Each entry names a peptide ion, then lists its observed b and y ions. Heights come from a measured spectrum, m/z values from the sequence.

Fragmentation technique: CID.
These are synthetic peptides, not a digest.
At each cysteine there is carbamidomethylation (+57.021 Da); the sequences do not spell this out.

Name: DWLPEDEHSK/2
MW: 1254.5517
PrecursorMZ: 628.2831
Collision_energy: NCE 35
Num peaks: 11
302.114 529 b2
415.198 190 b3
421.188 90 y7 2+
477.730 180 y8 2+
500.246 30 y4
570.770 80 y9 2+
615.273 20 y5
744.316 20 y6
841.369 999 y7
954.453 180 y8
1022.421 20 b8

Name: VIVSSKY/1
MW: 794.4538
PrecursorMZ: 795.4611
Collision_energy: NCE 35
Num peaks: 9
310.176 340 y2
312.228 250 b3
397.208 330 y3
399.260 280 b4
484.240 789 y4
486.292 410 b5
583.309 819 y5
614.387 999 b6
696.393 50 y6

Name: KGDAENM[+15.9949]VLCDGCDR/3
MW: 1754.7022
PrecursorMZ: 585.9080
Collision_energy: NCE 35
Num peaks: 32
290.146 30 y2
301.151 10 b3
311.616 20 y5 2+
372.188 30 b4
381.658 300 b7 2+
391.631 220 y6 2+
431.192 290 b8 2+
448.173 280 y7 2+
450.177 40 y3
487.734 509 b9 2+
497.708 60 y8 2+
501.230 50 b5
507.198 240 y4
567.750 380 b10 2+
571.225 30 y9 2+
615.273 50 b6
622.225 390 y5
625.263 100 b11 2+
628.247 30 y10 2+
653.774 40 b12 2+
692.768 10 y11 2+
728.287 30 y12 2+
733.789 50 b13 2+
762.309 240 b7
782.256 999 y6
785.800 40 y13 2+
791.303 50 b14 2+
814.311 20 y14 2+
861.377 390 b8
895.340 330 y7
974.461 170 b9
994.408 30 y8

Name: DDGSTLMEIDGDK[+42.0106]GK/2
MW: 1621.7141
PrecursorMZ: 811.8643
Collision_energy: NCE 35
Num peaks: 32
288.083 20 b3
374.240 90 y3
375.115 40 b4
387.703 10 y7 2+
452.225 20 y8 2+
476.162 30 b5
489.267 60 y4
517.745 10 y9 2+
546.288 370 y5
574.287 10 y10 2+
589.246 210 b6
624.811 70 y11 2+
661.315 659 y6
668.327 140 y12 2+
696.837 70 y13 2+
710.301 10 b13 2+
720.287 230 b7
738.812 30 b14 2+
754.351 50 y14 2+
774.399 669 y7
849.329 170 b8
903.442 829 y8
962.414 260 b9
1034.482 999 y9
1077.440 270 b10
1134.462 40 b11
1147.566 280 y10
1248.614 200 y11
1249.489 130 b12
1335.646 10 y12
1419.594 90 b13
1476.616 50 b14

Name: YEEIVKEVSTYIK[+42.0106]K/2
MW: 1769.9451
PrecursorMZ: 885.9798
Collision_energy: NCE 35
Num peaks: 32
293.113 140 b2
317.218 220 y2
422.156 300 b3
430.302 110 y3
495.761 10 b8 2+
505.282 10 y8 2+
535.240 180 b4
569.329 40 y9 2+
593.366 150 y4
618.864 70 y10 2+
634.308 180 b5
675.406 110 y11 2+
694.413 230 y5
739.927 300 y12 2+
762.403 40 b6
781.445 649 y6
804.448 50 y13 2+
812.927 20 b13 2+
880.514 50 y7
891.446 40 b7
990.514 400 b8
1009.556 859 y8
1077.546 100 b9
1137.651 999 y9
1178.594 80 b10
1236.720 589 y10
1341.657 140 b11
1349.804 70 y11
1454.741 250 b12
1478.846 70 y12
1607.889 10 y13
1624.847 150 b13

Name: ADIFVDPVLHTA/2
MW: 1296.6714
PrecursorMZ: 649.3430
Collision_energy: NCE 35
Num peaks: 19
300.155 160 b3
328.162 120 y3
441.246 30 y4
447.224 200 b4
499.769 110 y9 2+
540.314 30 y5
546.292 639 b5
554.295 20 b10 2+
556.311 300 y10 2+
604.819 110 b11 2+
613.824 20 y11 2+
637.367 460 y6
661.319 120 b6
752.394 999 y7
851.462 440 y8
857.440 30 b8
970.524 130 b9
998.531 310 y9
1107.583 30 b10

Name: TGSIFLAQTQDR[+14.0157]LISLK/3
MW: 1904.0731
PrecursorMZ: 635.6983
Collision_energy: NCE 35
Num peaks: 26
246.108 50 b3
347.229 20 y3
359.193 60 b4
372.261 30 y6 2+
429.774 20 y7 2+
460.313 20 y4
493.803 30 y8 2+
506.261 50 b5
544.327 70 y9 2+
573.397 30 y5
608.356 180 y10 2+
619.345 80 b6
643.875 519 y11 2+
666.849 20 b12 2+
690.382 20 b7
700.417 390 y12 2+
723.391 20 b13 2+
743.514 30 y6
773.951 999 y13 2+
779.933 20 b14 2+
818.441 20 b8
823.449 130 b15 2+
830.493 539 y14 2+
874.009 559 y15 2+
879.991 50 b16 2+
902.520 120 y16 2+

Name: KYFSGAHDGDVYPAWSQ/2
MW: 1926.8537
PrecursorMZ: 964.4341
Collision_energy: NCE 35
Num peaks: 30
420.188 70 y3
526.266 10 b4
588.278 549 y5
589.267 100 b11 2+
654.325 50 b6
670.799 30 b12 2+
673.294 20 y12 2+
719.325 40 b13 2+
751.341 240 y6
754.844 110 b14 2+
791.383 70 b7
818.855 50 y15 2+
847.884 779 b15 2+
850.409 50 y7
891.400 789 b16 2+
900.387 120 y16 2+
906.410 150 b8
1022.458 40 y9
1078.459 120 b10
1137.485 30 y10
1177.527 310 b11
1274.544 50 y11
1340.591 999 b12
1402.602 20 y13
1437.643 20 b13
1489.634 30 y14
1508.680 140 b14
1636.703 10 y15
1694.760 50 b15
1781.792 20 b16

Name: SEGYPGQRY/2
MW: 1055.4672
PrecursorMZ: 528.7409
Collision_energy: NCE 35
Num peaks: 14
182.081 10 y1
217.082 90 b2
274.103 110 b3
310.661 60 y5 2+
338.182 20 y2
392.193 30 y6 2+
420.704 40 y7 2+
437.167 330 b4
438.204 100 b8 2+
523.262 20 y4
620.315 999 y5
783.378 20 y6
840.400 160 y7
875.401 10 b8

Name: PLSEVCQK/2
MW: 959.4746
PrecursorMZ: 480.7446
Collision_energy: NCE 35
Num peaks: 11
211.144 180 b2
298.176 40 b3
427.219 50 b4
435.202 80 y3
526.287 30 b5
534.270 90 y4
663.313 80 y5
686.318 10 b6
750.345 999 y6
814.376 20 b7
863.429 110 y7

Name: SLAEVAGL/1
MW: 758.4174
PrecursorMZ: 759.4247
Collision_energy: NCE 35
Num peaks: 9
260.160 20 y3
272.160 30 b3
359.229 100 y4
401.203 130 b4
488.271 70 y5
500.271 539 b5
559.309 130 y6
571.309 999 b6
628.330 569 b7

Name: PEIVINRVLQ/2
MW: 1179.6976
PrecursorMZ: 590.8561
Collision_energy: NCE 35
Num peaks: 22
227.103 470 b2
260.160 270 y2
340.187 460 b3
359.229 60 y3
411.745 310 b7 2+
421.266 40 y7 2+
439.255 410 b4
461.279 360 b8 2+
477.808 80 y8 2+
515.330 150 y4
517.821 579 b9 2+
542.330 70 y9 2+
552.339 260 b5
629.373 609 y5
666.382 80 b6
742.457 989 y6
822.483 180 b7
841.525 789 y7
921.552 739 b8
954.609 619 y8
1034.636 999 b9
1083.652 70 y9